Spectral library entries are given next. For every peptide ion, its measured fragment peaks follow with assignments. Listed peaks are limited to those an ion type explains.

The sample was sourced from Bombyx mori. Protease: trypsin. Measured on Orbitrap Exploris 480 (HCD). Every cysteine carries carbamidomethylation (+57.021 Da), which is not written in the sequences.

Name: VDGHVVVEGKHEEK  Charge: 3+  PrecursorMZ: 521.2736
187.109 35 a2
215.104 24 b2
244.132 16 a3
258.147 43 y2-H2O
271.630 13 y4++
276.158 41 y2
294.156 43 internal-GHV
310.117 89 internal-DGH
364.191 25 y6++
381.191 47 a4
387.192 25 y3-H2O
396.153 14 internal-HEE
405.200 18 y3
409.184 100 b4
490.242 13 b5-H2O
508.255 91 b5
524.249 14 y4-H2O
542.257 68 y4
577.309 15 y10++
589.318 12 b6-H2O
607.322 67 b6
670.353 13 y5
674.360 14 y12++
706.391 20 b7
727.378 59 y6
731.872 21 y13++
838.403 24 y7-H2O
856.422 61 y7
955.495 49 y8
1054.558 51 y9
1153.626 23 y10
Posterior probability: 99%

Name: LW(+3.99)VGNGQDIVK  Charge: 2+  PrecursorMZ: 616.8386
129.103 35 y1-H2O
130.087 21 y1-NH3
147.114 39 y1
159.093 7 imm. W
246.183 14 y2
300.134 3 internal-NGQ
301.116 8 internal-GQD
304.168 100 b2
359.267 10 y3
403.238 10 b3
414.200 4 internal-GQDI
415.158 5 internal-NGQD
474.298 13 y4
602.360 4 y5
659.378 21 y6
773.422 17 y7
813.418 10 y8-NH3
830.443 100 y8
911.503 4 y9-H2O
912.493 9 y9-NH3
929.513 93 y9
1102.555 5 y10-NH3
1119.583 5 y10
Posterior probability: 90%